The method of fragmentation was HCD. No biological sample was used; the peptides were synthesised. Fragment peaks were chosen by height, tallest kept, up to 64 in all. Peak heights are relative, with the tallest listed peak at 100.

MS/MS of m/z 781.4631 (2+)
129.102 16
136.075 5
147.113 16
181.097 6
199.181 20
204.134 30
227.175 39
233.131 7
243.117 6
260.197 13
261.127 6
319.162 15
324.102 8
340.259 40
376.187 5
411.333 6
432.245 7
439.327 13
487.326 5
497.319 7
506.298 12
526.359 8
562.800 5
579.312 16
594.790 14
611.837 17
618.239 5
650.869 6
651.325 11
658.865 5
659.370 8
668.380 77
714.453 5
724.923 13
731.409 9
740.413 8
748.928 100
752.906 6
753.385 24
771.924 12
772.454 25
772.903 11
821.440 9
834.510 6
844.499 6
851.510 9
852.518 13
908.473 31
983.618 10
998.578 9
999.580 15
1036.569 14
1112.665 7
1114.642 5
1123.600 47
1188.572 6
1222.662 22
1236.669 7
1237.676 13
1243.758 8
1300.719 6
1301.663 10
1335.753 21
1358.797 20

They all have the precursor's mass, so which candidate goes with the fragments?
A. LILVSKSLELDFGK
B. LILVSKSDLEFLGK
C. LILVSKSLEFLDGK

Candidate C. b and y ions that find a matching peak: 18 for A, 16 for B and 21 for C.

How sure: 0.99
Fragment annotation: 129.102 y1-H2O; 147.113 y1; 199.181 a2; 204.134 y2; 227.175 b2; 319.162 y3; 340.259 b3; 376.187 internal FLD; 411.333 a4; 432.245 y4; 439.327 b4; 526.359 b5; 579.312 y5; 611.837 y11 2+; 659.370 y12-H2O 2+; 668.380 y12 2+; 724.923 y13 2+; 772.454 prec-H2O 2+; 821.440 y7; 908.473 y8; 983.618 b9; 1036.569 y9; 1112.665 b10-H2O; 1123.600 y10; 1222.662 y11; 1243.758 b11; 1335.753 y12; 1358.797 b12